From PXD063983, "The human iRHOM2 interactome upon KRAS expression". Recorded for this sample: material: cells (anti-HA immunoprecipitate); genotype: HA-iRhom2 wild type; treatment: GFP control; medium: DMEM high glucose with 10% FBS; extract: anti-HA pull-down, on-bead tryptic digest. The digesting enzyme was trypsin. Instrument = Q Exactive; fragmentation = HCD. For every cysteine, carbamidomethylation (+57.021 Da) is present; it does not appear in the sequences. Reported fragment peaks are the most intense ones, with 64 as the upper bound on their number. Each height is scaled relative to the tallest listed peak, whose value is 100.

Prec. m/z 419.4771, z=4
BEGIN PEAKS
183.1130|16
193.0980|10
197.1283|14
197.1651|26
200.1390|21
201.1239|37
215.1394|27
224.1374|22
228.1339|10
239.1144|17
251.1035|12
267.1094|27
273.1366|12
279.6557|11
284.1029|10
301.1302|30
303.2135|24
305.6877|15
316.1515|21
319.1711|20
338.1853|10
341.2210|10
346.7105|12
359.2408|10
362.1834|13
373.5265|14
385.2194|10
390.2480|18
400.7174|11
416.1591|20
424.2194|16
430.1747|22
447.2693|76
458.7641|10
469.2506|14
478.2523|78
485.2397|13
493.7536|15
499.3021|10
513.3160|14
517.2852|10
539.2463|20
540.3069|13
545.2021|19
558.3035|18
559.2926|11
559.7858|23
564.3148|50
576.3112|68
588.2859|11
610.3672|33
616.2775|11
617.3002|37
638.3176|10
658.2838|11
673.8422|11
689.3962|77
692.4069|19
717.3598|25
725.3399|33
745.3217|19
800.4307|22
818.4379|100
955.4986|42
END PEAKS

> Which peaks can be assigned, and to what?
303.2135 y(2) +KR; 390.2480 y(3) +S; 447.2693 y(4) +G; 224.1374 y(4)(2+); 576.3112 y(5) +E; 689.3962 y(6) +I; 818.4379 y(7) +E; 955.4986 y(8) +H; 478.2523 y(8)(2+); 319.1711 y(8)(3+); 559.7858 y(9)(2+) +Y; 373.5265 y(9)(3+); 617.3002 y(10)(2+) +D; 673.8422 y(11)(2+) +L; 717.3598 y(12)(2+) +S; 493.7536 b(8)(2+); 558.3035 y(5)-18; 559.2926 y(5)-17; 279.6557 y(5)-18(2+); 800.4307 y(7)-18; 400.7174 y(7)-18(2+); 469.2506 y(8)-18(2+); 540.3069 b(5)-17; 485.2397 b(8)-17(2+); 183.1130 int(IS-18); 201.1239 int(IS); 239.1144 int(HE-28); 267.1094 int(HE); 273.1366 int(YH-28); 301.1302 int(YH); 316.1515 int(SLD); 416.1591 int(DYH); 430.1747 int(YHE); 545.2021 int(DYHE)

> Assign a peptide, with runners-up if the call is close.
KISLDYHEIEGSKR (99%)

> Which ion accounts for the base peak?
The identity of the m/z 818.4379 peak is y(7): the last 7 residues (EIEGSKR), charge 1+.

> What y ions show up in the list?
y2, y3, y4, y5, y6, y7, y8, y9, y10, y11 and y12.